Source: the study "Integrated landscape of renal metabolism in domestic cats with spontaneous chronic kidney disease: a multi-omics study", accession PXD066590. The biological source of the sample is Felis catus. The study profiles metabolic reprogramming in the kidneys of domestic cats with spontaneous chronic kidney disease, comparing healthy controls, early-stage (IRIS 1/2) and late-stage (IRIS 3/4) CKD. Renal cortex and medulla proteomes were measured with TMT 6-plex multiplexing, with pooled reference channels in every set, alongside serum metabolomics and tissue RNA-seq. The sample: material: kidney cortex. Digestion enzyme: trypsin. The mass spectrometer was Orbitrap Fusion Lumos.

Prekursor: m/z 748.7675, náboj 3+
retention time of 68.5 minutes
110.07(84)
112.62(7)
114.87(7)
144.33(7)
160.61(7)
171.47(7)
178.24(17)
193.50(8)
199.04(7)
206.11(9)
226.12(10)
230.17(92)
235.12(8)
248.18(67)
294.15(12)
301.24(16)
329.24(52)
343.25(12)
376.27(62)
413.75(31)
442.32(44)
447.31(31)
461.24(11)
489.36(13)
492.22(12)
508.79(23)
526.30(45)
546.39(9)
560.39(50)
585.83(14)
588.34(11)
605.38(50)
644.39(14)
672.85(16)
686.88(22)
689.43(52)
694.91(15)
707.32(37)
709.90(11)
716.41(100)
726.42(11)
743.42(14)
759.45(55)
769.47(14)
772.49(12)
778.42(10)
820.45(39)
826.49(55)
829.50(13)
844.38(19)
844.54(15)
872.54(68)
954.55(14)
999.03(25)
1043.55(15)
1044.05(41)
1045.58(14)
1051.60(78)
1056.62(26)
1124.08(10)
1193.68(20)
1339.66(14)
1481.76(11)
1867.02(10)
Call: [+229.1629]-VIYPGLPSHPQHELAK[+229.1629]
P(correct): 99%
Could also be: none in contention
PTMs: a TMT 6/10/11-plex tag on the N-terminus and a TMT 6/10/11-plex tag on K16
Monoisotopic mass: 2243.2832 Da
Error: -1.1 ppm
Explained intensity: 63%
Bond coverage: 13 of 15
Residues the ladder does not order: P4-G5, P7-S8
Ions assigned: 376.27 is y1, 447.31 is y2, 560.39 is y3, 689.43 is y4, 826.49 is y5, 413.75 is y5++, 954.55 is y6, 1051.60 is y7, 526.30 is y7++, 686.88 is y10++, 743.42 is y11++, 820.45 is y13++, 329.24 is b1, 442.32 is b2, 605.38 is b3, 759.45 is b5, 872.54 is b6, 1056.62 is b8, 1193.68 is b9, 709.90 is b11++, 778.42 is b12++, 585.83 is y8-H2O++, 588.34 is b9-H2O++, 301.24 is a1, 226.12 is internal PQ, 235.12 is internal HP, 492.22 is internal PQHE, 110.07 is Imm-H, 230.17 is cleaved tag